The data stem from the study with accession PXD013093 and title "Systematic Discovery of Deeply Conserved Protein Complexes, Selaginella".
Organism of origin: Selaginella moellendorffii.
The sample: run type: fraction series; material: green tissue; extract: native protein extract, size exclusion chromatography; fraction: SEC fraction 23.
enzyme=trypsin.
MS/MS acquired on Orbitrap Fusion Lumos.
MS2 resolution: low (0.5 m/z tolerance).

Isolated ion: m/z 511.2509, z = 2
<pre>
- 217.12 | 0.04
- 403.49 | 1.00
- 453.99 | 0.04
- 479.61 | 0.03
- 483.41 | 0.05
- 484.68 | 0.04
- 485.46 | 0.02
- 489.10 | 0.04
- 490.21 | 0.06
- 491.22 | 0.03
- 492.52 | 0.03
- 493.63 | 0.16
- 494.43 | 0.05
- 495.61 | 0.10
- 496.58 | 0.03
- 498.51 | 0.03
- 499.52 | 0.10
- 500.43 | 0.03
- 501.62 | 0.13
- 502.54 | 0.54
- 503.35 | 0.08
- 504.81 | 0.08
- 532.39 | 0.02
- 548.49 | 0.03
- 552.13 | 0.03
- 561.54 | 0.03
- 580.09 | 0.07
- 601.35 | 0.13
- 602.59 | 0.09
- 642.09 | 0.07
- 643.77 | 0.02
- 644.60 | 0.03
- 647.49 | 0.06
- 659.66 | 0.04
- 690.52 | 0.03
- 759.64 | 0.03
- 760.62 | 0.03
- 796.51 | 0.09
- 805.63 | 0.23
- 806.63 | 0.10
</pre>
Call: DTPFTQANK
How sure: fairly high
Other contenders: none
Modifications: none
Elemental formula: C44H68N12O16
Theoretical neutral mass: 1020.4876 Da
Share of listed intensity explained: 50%
Taxon: Selaginella moellendorffii
Measured neutral mass: 1020.487 Da
Order not fixed by the main ion series: D1-T2, P3-K9
Fragment matches: b2 217.12 | y7++ 403.49 | prec-H2O++ 502.54 | y7 805.63 | y7 isotope 806.63